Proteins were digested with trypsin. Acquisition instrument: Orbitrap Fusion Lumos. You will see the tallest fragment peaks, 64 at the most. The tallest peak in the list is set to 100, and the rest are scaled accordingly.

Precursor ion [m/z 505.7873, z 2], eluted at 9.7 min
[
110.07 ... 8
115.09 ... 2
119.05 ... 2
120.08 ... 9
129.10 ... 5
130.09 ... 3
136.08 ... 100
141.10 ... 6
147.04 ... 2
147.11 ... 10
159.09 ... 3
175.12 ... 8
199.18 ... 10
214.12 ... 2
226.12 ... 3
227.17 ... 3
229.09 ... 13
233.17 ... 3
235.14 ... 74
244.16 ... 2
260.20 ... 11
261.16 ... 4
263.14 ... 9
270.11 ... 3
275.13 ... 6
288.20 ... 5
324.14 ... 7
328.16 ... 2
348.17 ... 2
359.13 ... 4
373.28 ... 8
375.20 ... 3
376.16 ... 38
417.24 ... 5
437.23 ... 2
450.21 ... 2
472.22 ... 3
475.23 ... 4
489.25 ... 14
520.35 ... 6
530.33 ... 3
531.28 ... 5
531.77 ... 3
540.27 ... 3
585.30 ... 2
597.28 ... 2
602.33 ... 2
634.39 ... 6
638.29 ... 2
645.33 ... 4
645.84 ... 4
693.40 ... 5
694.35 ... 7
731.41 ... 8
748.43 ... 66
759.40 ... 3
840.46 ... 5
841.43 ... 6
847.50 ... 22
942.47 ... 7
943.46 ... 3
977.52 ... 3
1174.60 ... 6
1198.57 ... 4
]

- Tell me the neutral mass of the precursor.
  It is 1009.560 Da, since (m/z − 1.00728) × 2 gives that value.

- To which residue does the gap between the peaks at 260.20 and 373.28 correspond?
  The gap amounts to 113.08; the matching residue is leucine or isoleucine (L/I) at residue mass 113.08.

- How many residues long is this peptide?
  The peptide has 8 residues.

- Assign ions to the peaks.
  136.08: Imm-Y
235.14: a2
748.43: y6
376.16: int. NNF
847.50: y7
489.25: int. NNFI
229.09: int. NN
260.20: y2
199.18: int. IL-CO
147.11: y1
120.08: Imm-F
263.14: b2
373.28: y3
731.41: y6-NH3
634.39: y5
520.35: y4
129.10: y1-H2O
475.23: int. VNNF
261.16: int. FI
375.20: int. NFI
130.09: y1-NH3
227.17: int. IL
233.17: int. FI-CO
328.16: int. VNN
638.29: b5
214.12: int. VN

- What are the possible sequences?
  YVNNFILK - 99%

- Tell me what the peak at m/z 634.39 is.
  m/z 634.39 is identified as y5, representing the last 5 residues (NFILK), charge 1+.

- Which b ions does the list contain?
  b2 and b5.